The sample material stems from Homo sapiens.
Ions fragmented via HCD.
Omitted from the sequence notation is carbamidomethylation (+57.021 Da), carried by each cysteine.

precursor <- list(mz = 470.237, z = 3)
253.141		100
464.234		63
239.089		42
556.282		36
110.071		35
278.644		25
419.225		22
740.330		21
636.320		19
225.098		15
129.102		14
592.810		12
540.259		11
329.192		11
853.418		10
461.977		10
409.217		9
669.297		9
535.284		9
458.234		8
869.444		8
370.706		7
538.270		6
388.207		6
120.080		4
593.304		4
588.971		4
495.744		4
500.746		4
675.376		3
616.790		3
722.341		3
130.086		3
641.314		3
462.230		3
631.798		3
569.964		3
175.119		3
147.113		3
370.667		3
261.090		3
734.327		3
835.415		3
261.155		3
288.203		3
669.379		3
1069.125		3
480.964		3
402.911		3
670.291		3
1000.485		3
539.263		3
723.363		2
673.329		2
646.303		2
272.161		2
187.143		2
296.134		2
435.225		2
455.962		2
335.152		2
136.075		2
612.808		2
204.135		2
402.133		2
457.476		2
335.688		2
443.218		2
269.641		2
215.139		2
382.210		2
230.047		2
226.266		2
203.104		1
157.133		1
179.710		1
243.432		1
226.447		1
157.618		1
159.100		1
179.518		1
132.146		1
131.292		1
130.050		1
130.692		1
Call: HSALMEAIHSAGGK
Posterior probability: 99%
Close rivals: n/a
Modifications: none; Monoisotopic mass: 1407.6929 Da; Explained intensity: 57%; Bond coverage: 13 of 13; Protein's organism: Homo sapiens; Order taken from the database: none
Interpreted peaks: 110.071 [imm H]; 129.102 [y1-18]; 130.086 [y1-17]; 147.113 [y1]; 204.135 [y2]; 225.098 [b2]; 261.090 [internal ME]; 261.155 [y3]; 269.641 [y6-18^2]; 272.161 [internal SAL]; 278.644 [y6^2]; 296.134 [b3]; 335.152 [b6^2]; 370.667 [b7^2]; 370.706 [y8^2]; 409.217 [b4]; 419.225 [y5]; 435.225 [y9^2]; 464.234 [precursor-18^3]; 495.744 [b9^2]; 500.746 [y10^2]; 538.270 [y6-18]; 539.263 [b10^2]; 540.259 [b5]; 556.282 [y6]; 592.810 [y12^2]; 631.798 [b13^2]; 636.320 [y13^2]; 669.297 [b6]; 740.330 [b7]; 835.415 [b8-18]; 853.418 [b8]; 869.444 [y9]; 1000.485 [y10]